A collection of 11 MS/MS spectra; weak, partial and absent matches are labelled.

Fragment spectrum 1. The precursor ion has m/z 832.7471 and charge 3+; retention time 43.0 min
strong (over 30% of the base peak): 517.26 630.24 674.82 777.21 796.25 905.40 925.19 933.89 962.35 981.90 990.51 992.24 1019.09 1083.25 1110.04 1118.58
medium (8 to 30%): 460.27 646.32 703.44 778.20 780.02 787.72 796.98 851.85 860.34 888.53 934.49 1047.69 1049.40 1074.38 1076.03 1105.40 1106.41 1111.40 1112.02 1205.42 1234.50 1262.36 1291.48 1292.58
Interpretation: no reliable match

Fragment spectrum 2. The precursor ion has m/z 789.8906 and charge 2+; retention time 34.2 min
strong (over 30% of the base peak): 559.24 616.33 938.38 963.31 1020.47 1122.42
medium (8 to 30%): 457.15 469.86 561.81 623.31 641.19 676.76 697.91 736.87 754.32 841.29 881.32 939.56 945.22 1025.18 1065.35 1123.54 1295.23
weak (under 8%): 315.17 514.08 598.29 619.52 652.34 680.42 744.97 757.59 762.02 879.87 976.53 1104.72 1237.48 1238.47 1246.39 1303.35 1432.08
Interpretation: ILDDPSPPQPGE[Carbamidomethyl]EK (confidence 0.55); or ILDDPSPPQPGEE[Carbamidomethyl]K (confidence 0.15)
The site of the modification is ambiguous.
What each peak is (first sequence): 938.38 (y8), 616.33 (y5), 1122.42 (y10), 963.31 (b9), 641.19 (b6), 469.86 (y8^2), 945.22 (b9-H2O), 561.81 (y10^2), 457.15 (b4), 676.76 (y12^2), 939.56 (y8 iso1), 841.29 (y7), 1123.54 (y10 iso1), 1025.18 (y9), 623.31 (b6-H2O), 1237.48 (y11), 598.29 (y5-H2O)

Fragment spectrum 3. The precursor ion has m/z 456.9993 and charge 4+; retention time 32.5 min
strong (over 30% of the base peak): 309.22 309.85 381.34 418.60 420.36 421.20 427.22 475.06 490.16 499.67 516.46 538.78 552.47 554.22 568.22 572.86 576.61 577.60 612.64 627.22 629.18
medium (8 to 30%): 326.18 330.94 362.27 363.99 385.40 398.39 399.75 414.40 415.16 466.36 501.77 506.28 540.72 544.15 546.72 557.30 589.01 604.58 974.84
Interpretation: GILKKGDEC[Propionamide]ELLGHNK (confidence 0.40)
What each peak is: 629.18 (b11^2), 568.22 (y5), 421.20 (b8^2), 572.86 (b10^2), 552.47 (y14^3), 557.30 (y9^2), 398.39 (y3)

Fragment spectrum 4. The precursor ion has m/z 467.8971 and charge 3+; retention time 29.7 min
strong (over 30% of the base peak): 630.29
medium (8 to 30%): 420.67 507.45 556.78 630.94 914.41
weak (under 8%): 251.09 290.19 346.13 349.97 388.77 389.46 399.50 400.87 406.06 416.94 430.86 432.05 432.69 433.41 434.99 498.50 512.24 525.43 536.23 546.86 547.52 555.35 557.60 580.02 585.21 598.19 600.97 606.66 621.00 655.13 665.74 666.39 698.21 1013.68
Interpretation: AAM[Oxidation]VVSEE[Carbamidomethyl]DHLK (confidence 0.40); or AAM[Oxidation]VVSEEDH[Carbamidomethyl]LK (confidence 0.25); or AAM[Oxidation]VVSEED[Carbamidomethyl]HLK (confidence 0.05)
The site of the modification is ambiguous.
What each peak is (first sequence): 630.29 (y10^2), 556.78 (y9^2), 507.45 (y8^2), 914.41 (y7), 420.67 (y10^3), 665.74 (y11^2), 698.21 (y5), 1013.68 (y8), 290.19 (b3), 512.24 (y4)

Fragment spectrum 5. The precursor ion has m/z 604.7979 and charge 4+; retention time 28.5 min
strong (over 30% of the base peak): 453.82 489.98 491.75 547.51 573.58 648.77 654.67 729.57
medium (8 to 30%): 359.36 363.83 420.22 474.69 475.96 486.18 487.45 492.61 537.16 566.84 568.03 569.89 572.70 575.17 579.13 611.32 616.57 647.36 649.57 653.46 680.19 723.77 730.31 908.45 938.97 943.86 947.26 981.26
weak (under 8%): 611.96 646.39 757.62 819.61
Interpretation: ETPKPEFNN[Deamidated]HKDYAQEKPSR (confidence 0.45); or ETPKPEFN[Deamidated]NHKDYAQEKPSR (confidence 0.35); or ETPKPEFNNHKDYAQ[Deamidated]EKPSR (confidence 0.10)
The site of the modification is ambiguous.
What each peak is (first sequence): 654.67 (y16^3), 547.51 (y9^2), 729.57 (y18^3), 489.98 (y8^2), 453.82 (y11^3), 359.36 (y3), 611.32 (y10^2), 616.57 (y5), 981.26 (y16^2), 487.45 (y4), 680.19 (y11^2), 653.46 (b11-H2O^2)

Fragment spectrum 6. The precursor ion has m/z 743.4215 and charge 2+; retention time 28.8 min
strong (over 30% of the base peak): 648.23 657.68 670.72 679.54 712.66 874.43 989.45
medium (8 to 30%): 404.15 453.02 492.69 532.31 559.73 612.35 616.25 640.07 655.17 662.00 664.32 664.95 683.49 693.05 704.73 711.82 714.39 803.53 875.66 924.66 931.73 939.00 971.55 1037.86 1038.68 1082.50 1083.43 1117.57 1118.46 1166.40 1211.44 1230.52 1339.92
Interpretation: [Carbamidomethyl]-TPIKDAATGAVKEK (confidence 0.70)
What each peak is: 989.45 (y10), 670.72 (b13^2), 874.43 (y9), 1117.57 (y11), 1082.50 (b11), 664.32 (y13^2), 612.35 (b5), 1083.43 (b11 iso1), 1230.52 (y12), 404.15 (y3), 714.39 (y7-H2O), 559.73 (y11^2), 616.25 (y12^2), 1118.46 (y11 iso1), 803.53 (y8)

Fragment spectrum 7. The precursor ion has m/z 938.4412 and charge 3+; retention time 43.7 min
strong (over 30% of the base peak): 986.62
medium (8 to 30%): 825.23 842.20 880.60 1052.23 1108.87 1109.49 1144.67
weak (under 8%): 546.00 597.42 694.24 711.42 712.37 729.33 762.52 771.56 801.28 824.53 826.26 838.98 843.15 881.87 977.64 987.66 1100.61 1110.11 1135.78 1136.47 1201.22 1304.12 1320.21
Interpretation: VAELLANMPDPTQDEVRGDEEEGE[Methyl]R (confidence 0.10); or VAELLANMPDPTQDEVRGDEE[Methyl]EGER (confidence 0.10); or VAELLANMPDPTQDEVRGDEEE[Methyl]GER (confidence 0.10); or VAELLANMPDPTQDEVRGDE[Methyl]EEGER (confidence 0.10)
The site of the modification is ambiguous.
What each peak is (first sequence): 986.62 (y17^2), 1144.67 (y20^2), 880.60 (y15^2), 1052.23 (y18^2), 1108.87 (y19^2), 842.20 (b8), 1201.22 (y21^2), 694.24 (b7-NH3), 881.87 (y23^3), 711.42 (b7), 843.15 (b8 iso1)

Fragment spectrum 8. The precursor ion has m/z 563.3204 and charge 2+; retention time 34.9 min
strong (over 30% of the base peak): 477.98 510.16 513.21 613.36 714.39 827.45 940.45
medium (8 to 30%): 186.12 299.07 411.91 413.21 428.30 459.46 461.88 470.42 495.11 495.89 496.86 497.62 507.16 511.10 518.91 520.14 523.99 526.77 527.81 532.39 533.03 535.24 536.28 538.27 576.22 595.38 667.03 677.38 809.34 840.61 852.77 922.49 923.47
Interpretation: [Carbamidomethyl]-GAILTGPPGTGK (confidence 0.70)
What each peak is: 613.36 (y7), 714.39 (y8), 827.45 (y9), 513.21 (b5), 940.45 (y10), 299.07 (b3), 186.12 (b2), 459.46 (y5), 922.49 (b10), 538.27 (y6-H2O), 595.38 (y7-H2O), 923.47 (b10 iso1)

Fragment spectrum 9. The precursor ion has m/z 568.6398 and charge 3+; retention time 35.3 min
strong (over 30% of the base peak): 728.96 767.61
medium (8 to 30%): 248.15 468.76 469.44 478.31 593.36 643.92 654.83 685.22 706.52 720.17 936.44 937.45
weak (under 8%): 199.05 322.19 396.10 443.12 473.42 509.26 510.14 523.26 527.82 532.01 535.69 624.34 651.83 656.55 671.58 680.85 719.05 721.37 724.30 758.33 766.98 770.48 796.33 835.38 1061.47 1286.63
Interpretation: [Carbamidomethyl]-IPKPSRDELFTDTK (confidence 0.40)
What each peak is: 728.96 (b12^2), 767.61 (y13^2), 248.15 (y2), 706.52 (y6-H2O), 654.83 (y11^2), 593.36 (y5-H2O), 720.17 (b12-H2O^2), 719.05 (y12^2), 835.38 (y7-H2O), 671.58 (b11^2), 724.30 (y6), 396.10 (b3), 770.48 (b13-H2O^2)

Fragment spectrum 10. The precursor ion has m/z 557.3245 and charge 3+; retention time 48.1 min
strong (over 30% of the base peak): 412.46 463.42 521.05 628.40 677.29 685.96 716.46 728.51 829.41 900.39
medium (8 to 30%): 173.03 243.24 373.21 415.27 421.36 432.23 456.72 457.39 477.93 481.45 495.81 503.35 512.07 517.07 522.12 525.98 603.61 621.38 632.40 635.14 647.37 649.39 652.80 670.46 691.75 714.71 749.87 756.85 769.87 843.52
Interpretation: [Carbamidomethyl]-NKDINKAILDDLLK (confidence 0.80)
What each peak is: 685.96 (y12^2), 829.41 (y7), 900.39 (y8), 412.46 (b7-H2O^2), 716.46 (y6), 628.40 (y11^2), 373.21 (y3), 415.27 (b3 or y7^2), 477.93 (b8^2), 243.24 (y2-NH3), 649.39 (b11^2), 421.36 (b7^2), 749.87 (y13^2)

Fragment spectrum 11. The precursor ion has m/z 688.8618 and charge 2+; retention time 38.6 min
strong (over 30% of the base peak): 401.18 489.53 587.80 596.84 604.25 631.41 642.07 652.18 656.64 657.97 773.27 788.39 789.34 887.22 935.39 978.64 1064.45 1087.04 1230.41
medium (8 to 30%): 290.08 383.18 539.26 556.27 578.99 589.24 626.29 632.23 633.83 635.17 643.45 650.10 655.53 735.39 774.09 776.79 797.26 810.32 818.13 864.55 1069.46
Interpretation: ALQEM[Oxidation]LANTVE[Methyl]K (confidence 0.90)
What each peak is: 596.84 (y10^2), 1230.41 (b11), 604.25 (y5), 773.27 (b7), 788.39 (y7), 935.39 (y8), 1064.45 (y9), 887.22 (b8), 589.24 (b5), 290.08 (y2), 1069.46 (b10-H2O), 774.09 (b7 iso1)

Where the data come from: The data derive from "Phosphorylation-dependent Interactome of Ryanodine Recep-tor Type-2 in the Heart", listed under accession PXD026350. organism=Mus musculus. The study maps proteins that bind the cardiac ryanodine receptor RyR2 in mouse ventricles and asks how phosphorylation at serine 2814 changes these interactions. Wild-type ventricular lysates were pulled down with anti-RyR2 antibody, IgG isotype control or beads only. Parallel anti-RyR2 pull-downs were done from wild-type, S2814A (non-phosphorylatable) and S2814D (phosphomimetic) knock-in mice. Sample details: material: heart ventricle lysate. The peptides result from digestion with trypsin. MS instrument: LTQ Orbitrap Discovery | fragmentation: CID. Fragment masses are of low resolution, good to about 0.5 m/z.